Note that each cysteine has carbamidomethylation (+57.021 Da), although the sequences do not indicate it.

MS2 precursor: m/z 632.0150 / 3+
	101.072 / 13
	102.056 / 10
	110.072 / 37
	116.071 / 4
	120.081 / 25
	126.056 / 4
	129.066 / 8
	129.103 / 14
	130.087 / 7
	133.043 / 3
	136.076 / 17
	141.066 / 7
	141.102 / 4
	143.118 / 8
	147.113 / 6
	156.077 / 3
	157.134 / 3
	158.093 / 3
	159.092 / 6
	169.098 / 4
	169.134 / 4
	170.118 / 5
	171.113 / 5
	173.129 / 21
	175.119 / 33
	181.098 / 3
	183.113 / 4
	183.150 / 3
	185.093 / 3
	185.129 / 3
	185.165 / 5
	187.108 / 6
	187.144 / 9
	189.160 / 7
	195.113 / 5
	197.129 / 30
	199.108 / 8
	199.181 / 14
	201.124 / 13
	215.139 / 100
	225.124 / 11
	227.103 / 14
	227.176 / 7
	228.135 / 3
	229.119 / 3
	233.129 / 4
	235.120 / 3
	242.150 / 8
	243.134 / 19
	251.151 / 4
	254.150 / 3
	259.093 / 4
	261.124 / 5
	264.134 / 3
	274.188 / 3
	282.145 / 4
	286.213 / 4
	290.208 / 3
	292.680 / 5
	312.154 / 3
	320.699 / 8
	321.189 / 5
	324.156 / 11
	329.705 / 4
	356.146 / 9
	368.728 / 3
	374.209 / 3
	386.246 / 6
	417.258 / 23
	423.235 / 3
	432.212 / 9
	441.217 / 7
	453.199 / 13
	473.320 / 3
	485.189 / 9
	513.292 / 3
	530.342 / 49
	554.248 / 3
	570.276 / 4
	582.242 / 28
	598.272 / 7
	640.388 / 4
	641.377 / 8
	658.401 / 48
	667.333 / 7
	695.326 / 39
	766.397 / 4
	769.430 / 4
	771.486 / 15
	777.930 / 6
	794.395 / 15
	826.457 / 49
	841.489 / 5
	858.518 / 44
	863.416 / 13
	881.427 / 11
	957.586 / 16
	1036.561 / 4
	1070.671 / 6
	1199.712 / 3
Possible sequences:
1. ELPPEEELVSLQLK[GG]R	99%
PTMs: a diglycine remnant of ubiquitin on K14 | Molecular formula: C83H140N22O28 | Calculated monoisotopic mass: 1893.0207 Da | Explained intensity: 63% | Cleavages seen: 11 of 14 | Source protein: Neuroligin-2 (NLGN2, Q8NFZ4) | Protein's organism: Homo sapiens
Peaks accounted for: y1 175.119 | y2 417.258 | y3 530.342 | y4 658.401 | y4 2+ 329.705 | y5 771.486 | y5 2+ 386.246 | y6 858.518 | y7 957.586 | y8 1070.671 | y9 1199.712 | y12 2+ 777.930 | y13 2+ 826.457 | b2 243.134 | b6 695.326 | y1-NH3 158.093 | y4-H2O 640.388 | y4-NH3 641.377 | y4-NH3 2+ 321.189 | y6-NH3 841.489 | b2-H2O 225.124 | a1 102.056 | a2 215.139 | a6 667.333 | int(VS-H2O) 169.098 | int(SL-CO) 173.129 | int(SL-H2O) 183.113 | int(VS) 187.108 | int(PP) 195.113 | int(PE-CO) 199.108 | int(SL) 201.124 | int(PE) 227.103 | int(LQ) 242.150 | int(EE) 259.093 | int(PPE) 324.156 | int(PEE) 356.146 | int(PPEE) 453.199 | int(PEEE) 485.189 | int(PPEEE) 582.242 | int(PEEEL) 598.272 | imm Q 101.072

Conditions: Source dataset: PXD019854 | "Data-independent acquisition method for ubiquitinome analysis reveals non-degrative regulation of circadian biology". The biological material was derived from Homo sapiens. Conditions of this sample: strain: U2OS; material: cells; treatment: MG132 (proteasome inhibitor); dose: 10 µM; time: 4 h; medium: DMEM with 10% fetal bovine serum; extract: diGly (K-ε-GG) antibody enrichment; fraction: pool P1. The proteins had been digested by trypsin. Recorded with HCD fragmentation (instrument: Q Exactive).